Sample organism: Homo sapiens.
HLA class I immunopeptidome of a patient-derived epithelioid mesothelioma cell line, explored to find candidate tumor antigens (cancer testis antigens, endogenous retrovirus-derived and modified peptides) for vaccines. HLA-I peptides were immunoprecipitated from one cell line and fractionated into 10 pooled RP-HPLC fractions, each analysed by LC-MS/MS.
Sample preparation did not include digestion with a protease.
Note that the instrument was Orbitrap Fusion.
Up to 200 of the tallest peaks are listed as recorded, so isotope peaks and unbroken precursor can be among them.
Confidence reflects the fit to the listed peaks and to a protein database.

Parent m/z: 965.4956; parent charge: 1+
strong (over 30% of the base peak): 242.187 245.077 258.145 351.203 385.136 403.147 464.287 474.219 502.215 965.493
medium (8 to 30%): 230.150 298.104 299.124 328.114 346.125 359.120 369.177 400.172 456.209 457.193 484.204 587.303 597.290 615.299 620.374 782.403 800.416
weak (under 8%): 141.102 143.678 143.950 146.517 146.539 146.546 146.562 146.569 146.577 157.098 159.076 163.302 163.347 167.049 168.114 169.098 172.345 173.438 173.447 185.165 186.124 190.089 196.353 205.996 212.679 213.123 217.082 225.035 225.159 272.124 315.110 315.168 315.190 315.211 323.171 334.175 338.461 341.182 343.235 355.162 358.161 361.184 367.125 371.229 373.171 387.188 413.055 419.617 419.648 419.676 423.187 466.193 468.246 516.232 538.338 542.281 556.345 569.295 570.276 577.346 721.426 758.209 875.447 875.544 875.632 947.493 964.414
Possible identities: {"DETGVLKGF": "almost certain"}
Monoisotopic mass: 964.4866 Da; Cleavages seen: 6 of 8; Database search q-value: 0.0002; Protein: Cytosolic 5'-nucleotidase 3A (NT5C3A, Q9H0P0); Organism: Homo sapiens; Order not shown by the fragments: D1-E2, K7-G8
What each peak is: 157.10 [internal-GV] | 159.08 [internal-TG] | 186.12 [internal-KG] | 217.08 [a2] | 242.19 [internal-LK] | 245.08 [b2] | 258.15 [internal-TGV] | 346.13 [b3] | 351.20 [y3] | 371.23 [internal-TGVL] | 385.14 [b4-H2O] | 387.19 [internal-ETGV] | 403.15 [b4] | 464.29 [y4] | 474.22 [a5] | 484.20 [b5-H2O] | 502.22 [b5] | 587.30 [a6] | 597.29 [b6-H2O] | 615.30 [b6] | 620.37 [y6] | 721.43 [y7] | 782.40 [b8-H2O] | 800.42 [b8] | 947.49 [prec-H2O] | 965.49 [prec]